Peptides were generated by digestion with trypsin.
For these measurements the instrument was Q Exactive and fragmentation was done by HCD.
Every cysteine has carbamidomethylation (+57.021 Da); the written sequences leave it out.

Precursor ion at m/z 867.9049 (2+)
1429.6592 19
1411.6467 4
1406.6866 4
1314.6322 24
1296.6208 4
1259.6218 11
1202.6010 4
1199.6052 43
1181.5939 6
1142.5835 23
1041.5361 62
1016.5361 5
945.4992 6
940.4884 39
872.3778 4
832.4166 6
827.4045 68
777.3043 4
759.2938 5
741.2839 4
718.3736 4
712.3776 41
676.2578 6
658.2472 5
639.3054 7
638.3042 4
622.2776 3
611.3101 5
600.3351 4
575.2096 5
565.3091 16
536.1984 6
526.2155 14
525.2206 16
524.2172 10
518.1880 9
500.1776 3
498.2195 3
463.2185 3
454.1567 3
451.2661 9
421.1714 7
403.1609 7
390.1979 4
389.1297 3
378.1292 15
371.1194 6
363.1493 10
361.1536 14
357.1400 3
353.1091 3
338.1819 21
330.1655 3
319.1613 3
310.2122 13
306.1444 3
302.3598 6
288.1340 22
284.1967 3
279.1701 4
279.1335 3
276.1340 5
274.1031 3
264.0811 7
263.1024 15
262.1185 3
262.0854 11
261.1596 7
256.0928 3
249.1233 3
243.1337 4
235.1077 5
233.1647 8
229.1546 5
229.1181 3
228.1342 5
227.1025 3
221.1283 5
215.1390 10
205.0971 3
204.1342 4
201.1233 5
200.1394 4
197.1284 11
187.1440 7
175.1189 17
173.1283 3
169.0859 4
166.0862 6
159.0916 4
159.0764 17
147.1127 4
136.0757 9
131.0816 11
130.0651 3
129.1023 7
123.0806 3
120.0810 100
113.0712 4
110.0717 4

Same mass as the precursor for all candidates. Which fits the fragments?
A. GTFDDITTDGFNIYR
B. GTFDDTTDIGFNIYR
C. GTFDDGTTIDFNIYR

Choice C (GTFDDGTTIDFNIYR). b and y ions matched: 12 for A, 12 for B and 16 for C.

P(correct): 0.99
Peak labels: 175.1189: y1, 338.1819: y2, 451.2661: y3, 565.3091: y4, 712.3776: y5, 827.4045: y6, 940.4884: y7, 1041.5361: y8, 1142.5835: y9, 1199.6052: y10, 1314.6322: y11, 1429.6592: y12, 159.0764: b2, 306.1444: b3, 421.1714: b4, 536.1984: b5, 1181.5939: y10-H2O, 1296.6208: y11-H2O, 1411.6467: y12-H2O, 288.1340: b3-H2O, 403.1609: b4-H2O, 518.1880: b5-H2O, 575.2096: b6-H2O, 676.2578: b7-H2O, 777.3043: b8-H2O, 131.0816: a2, 187.1440: int. TI-CO, 197.1284: int. TI-H2O, 200.1394: int. NI-CO, 201.1233: int. ID-CO, 215.1390: int. TI, 221.1283: int. TF-CO, 228.1342: int. NI, 229.1181: int. ID, 235.1077: int. FD-CO, 249.1233: int. TF, 256.0928: int. DGT-H2O, 262.1185: int. FN, 263.1024: int. FD, 274.1031: int. DGT, 330.1655: int. TID, 378.1292: int. FDD, 389.1297: int. DDGT, 120.0810: imm(F), 136.0757: imm(Y)